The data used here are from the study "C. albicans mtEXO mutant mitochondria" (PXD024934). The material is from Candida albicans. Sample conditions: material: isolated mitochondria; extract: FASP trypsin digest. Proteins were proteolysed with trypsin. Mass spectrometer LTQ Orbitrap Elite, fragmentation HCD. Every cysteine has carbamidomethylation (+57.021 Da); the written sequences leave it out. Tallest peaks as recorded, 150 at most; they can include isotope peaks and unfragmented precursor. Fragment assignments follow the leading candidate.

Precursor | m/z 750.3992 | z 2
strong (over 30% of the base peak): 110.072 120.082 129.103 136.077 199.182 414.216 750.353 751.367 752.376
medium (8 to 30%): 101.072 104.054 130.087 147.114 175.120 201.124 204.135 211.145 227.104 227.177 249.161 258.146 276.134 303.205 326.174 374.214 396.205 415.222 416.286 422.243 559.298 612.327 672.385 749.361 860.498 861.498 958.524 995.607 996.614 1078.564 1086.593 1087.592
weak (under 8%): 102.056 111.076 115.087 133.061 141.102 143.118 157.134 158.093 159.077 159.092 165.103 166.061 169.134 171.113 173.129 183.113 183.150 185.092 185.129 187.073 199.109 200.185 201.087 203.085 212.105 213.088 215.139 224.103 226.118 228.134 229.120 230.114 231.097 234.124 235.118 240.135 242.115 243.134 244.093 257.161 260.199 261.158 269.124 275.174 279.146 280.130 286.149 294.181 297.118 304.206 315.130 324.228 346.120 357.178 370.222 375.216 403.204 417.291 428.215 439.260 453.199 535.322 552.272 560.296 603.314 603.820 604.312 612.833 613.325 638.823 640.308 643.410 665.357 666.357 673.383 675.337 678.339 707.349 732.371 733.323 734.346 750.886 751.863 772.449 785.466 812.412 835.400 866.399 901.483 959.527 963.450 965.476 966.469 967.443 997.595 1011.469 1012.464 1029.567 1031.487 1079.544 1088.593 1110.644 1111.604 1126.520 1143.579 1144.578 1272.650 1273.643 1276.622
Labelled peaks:
- Imm-H, 110.07
- b(3), 414.22
- Imm-F, 120.08
- y(1)-H2O, 129.10
- Imm-Y, 136.08
- y(9), 1086.59
- y(1), 147.11
- y(9) isotope, 1087.59
- y(7), 860.50
- y(1)-NH3, 130.09
- b(3)-H2O, 396.21
- internal PEV, 326.17
- Imm-Q, 101.07
- y(2)-NH3, 258.15
- y(10)^2, 612.33
- y(3), 422.24
- b(3) isotope, 415.22
- b(9), 1078.56
- a(2), 249.16
- y(7) isotope, 861.50
- Imm-E, 102.06
- b(8), 965.48
- internal PEPEVL, 665.36
- internal PEPEV, 552.27
- internal PEVL, 439.26
- Imm-H isotope, 111.08
- y(9) 2nd isotope, 1088.59
- y(2), 275.17
- y(10)^2 isotope, 612.83
- b(5), 640.31
- y(2)-H2O, 257.16
- y(10)-NH3^2, 603.82
- y(10)-H2O^2, 603.31
- y(4), 535.32
- b(7), 866.40
- internal PEPE, 453.20
- internal PEPEVL isotope, 666.36
Assignment: YIHPEPEVLFQK
Confidence in the match: 99%
Next best: none
Elemental formula: C72H106N16O19
Mass error: +1.2 ppm
Bonds covered: 8 of 11
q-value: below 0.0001
Protein match: Cdc73p (CDC73, A0A1D8PCW7)
Protein's organism: Candida albicans
Residues the ladder does not order: Y1-I2, P4-E5, P6-E7